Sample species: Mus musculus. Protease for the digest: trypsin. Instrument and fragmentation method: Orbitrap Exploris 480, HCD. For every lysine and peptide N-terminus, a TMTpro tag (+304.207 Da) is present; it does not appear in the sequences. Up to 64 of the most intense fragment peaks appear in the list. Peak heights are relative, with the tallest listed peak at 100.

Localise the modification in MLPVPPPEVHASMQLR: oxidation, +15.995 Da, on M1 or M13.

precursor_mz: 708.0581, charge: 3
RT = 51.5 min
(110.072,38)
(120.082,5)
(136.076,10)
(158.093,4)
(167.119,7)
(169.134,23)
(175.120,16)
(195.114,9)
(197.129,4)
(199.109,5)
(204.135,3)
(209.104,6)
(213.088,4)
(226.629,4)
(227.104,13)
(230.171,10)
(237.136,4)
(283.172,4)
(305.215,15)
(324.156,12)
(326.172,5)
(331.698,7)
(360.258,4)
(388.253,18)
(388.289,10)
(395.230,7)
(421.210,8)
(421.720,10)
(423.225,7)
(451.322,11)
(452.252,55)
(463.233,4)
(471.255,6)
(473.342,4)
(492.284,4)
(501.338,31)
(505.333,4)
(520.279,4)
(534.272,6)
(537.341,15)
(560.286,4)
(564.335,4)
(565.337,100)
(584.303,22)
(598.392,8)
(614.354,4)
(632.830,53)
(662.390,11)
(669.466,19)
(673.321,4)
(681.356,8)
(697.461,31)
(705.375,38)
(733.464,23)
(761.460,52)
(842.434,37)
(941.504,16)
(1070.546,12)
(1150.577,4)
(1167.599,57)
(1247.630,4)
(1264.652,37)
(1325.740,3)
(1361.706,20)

When tested against b1 at 452.252, b2 at 565.337 and y10 at 1167.599, the placement at M1 holds and the placement at M13 does not. The modification lies on M1, hence M(ox)LPVPPPEVHASMQLR.

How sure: 99%
Annotation: 110.072: imm. H | 158.093: y1-NH3 | 167.119: int. PP-CO | 169.134: int. PV-CO | 175.120: y1 | 195.114: int. PP | 197.129: int. PV | 199.109: int. PE-CO | 209.104: int. HA | 227.104: int. PE | 237.136: int. VH | 305.215: cleaved tag | 324.156: int. PPE | 326.172: int. PEV | 421.210: int. PPPE | 421.720: y7^2 | 423.225: int. PPEV | 452.252: b1 | 463.233: int. PEVH | 471.255: y8^2 | 501.338: b2-CH4SO | 520.279: int. PPPEV | 534.272: int. PEVHA | 537.341: a2 | 560.286: int. PPEVH | 565.337: b2 | 584.303: y10^2 | 598.392: b3-CH4SO | 632.830: y11^2 | 662.390: b3 | 681.356: y12^2 | 697.461: b4-CH4SO | 705.375: y6 | 733.464: a4 | 761.460: b4 | 842.434: y7 | 941.504: y8 | 1070.546: y9 | 1150.577: y10-NH3 | 1167.599: y10 | 1247.630: y11-NH3 | 1264.652: y11 | 1361.706: y12